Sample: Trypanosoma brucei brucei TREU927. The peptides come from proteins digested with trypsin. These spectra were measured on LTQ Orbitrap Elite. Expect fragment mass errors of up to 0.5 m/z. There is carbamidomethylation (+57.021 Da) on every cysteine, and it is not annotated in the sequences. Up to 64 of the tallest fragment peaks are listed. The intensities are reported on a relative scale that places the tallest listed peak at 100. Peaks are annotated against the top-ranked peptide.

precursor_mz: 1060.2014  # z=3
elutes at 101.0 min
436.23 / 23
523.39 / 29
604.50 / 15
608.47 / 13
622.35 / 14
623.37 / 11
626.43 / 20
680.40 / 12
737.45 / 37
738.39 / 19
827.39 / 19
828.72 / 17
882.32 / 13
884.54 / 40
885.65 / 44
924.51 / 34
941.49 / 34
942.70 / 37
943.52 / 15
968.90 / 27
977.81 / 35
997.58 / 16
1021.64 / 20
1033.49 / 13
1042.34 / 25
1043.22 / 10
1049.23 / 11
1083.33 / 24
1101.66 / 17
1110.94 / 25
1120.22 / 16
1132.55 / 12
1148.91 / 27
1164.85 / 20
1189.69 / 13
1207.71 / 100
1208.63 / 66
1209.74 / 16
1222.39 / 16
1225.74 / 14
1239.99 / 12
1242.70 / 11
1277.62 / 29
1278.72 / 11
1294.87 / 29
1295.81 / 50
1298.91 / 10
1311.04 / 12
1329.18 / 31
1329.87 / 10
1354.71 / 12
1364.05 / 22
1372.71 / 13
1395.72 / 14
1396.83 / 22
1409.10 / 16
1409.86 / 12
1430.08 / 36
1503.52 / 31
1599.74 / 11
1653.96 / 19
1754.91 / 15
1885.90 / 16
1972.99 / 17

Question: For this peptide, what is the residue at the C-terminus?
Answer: Arginine, R.

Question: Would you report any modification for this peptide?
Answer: Negative.

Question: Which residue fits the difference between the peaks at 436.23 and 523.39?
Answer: The difference is 87.16, which corresponds to serine (S), residue mass 87.03.

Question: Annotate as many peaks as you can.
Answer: 436.23 = y3 +NFR, 523.39 = y4 +S, 622.35 = y5 +V, 737.45 = y6 +D, 884.54 = y7 +F, 997.58 = y8 +L, 1207.71 = y10 +PL, 1294.87 = y11 +S, 1395.72 = y12 +T, 828.72 = y14^2+ +EM, 885.65 = y15^2+ +D, 942.70 = y16^2+ +L, 626.43 = b6, 941.49 = b9 +ADE, 1295.81 = b12 +PWA, 827.39 = b15^2+ +LDE, 1189.69 = y10-H2O, 608.47 = b6-H2O, 680.40 = b7-NH3, 924.51 = b9-NH3, 1021.64 = b10-NH3, 604.50 = y10^2+ or y5-H2O, 977.81 = b18-H2O^2+ or y17^2+, 738.39 = y6 isotope, 1208.63 = y10 isotope

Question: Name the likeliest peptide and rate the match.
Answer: IALNTIADEPWALDEMTSPLLFDVSNFR, 0.99

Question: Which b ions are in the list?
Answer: b6, b9, b12 and b15.

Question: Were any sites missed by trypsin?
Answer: Missed cleavages: none.

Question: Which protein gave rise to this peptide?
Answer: NADH-ubiquinone oxidoreductase complex I subunit (Tb03.28C22.920, Q57WA2), residues 229 to 256.

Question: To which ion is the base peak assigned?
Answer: The signal at m/z 1207.71 corresponds to y10, namely the last 10 residues (PLLFDVSNFR), charge 1+.